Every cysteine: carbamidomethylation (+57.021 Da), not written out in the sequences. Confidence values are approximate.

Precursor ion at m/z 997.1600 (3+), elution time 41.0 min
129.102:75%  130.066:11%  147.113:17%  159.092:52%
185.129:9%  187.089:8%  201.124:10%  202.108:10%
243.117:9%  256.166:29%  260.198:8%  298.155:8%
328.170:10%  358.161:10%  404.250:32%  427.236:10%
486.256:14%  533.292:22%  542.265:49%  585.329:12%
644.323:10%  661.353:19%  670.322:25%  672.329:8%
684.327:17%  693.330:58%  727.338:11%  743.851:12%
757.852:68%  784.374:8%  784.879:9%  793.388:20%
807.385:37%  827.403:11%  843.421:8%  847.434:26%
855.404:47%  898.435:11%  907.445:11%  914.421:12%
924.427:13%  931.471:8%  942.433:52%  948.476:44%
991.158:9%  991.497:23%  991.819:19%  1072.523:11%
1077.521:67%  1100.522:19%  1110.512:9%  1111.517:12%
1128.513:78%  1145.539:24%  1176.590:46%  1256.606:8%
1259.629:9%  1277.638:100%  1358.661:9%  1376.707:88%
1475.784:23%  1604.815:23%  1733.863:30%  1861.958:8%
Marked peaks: 147.113 y(1), 260.198 y(2), 404.250 y(4), 533.292 y(5), 661.353 y(6), 847.434 y(7), 948.476 y(8), 1077.521 y(9), 1176.590 y(10), 1277.638 y(11), 1376.707 y(12), 1475.784 y(13), 1604.815 y(14), 1733.863 y(15), 1861.958 y(16), 542.265 b(5), 670.322 b(6), 727.338 b(7), 855.404 b(8), 942.433 b(9), 1128.513 b(10), 1256.606 b(11), 693.330 b(12)(2+), 757.852 b(13)(2+), 807.385 b(14)(2+), 907.445 b(16)(2+), 129.102 y(1)-18, 644.323 y(6)-17, 1259.629 y(11)-18, 243.117 b(2)-18, 427.236 b(4)-18, 924.427 b(9)-18, 1110.512 b(10)-18, 684.327 b(12)-18(2+), 898.435 b(16)-18(2+), 827.403 a(8), 1100.522 a(10), 991.158 parent-18(3+), 185.129 int LA, 201.124 int VT, 358.161 int EEV, 486.256 int KEEV, 159.092 W immonium, 991.497 parent-18(3+)+i, 1111.517 b(10)-18+i
Top hit: M(+15.99)LLAD(-18.01)QGQSWKEEVVTVETWQEGSLK, low, 60%
Precursor neutral mass: 2988.458 Da

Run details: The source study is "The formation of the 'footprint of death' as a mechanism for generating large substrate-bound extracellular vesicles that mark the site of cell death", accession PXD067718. Source species: Homo sapiens. Conditions of this sample: strain: A431; treatment: BH3-mimetic cocktail (ABT-737 plus S63845); dose: 2.5 µM ABT-737, 0.5 µM S63845. The digestion used trypsin. Acquisition: HCD on Orbitrap Eclipse.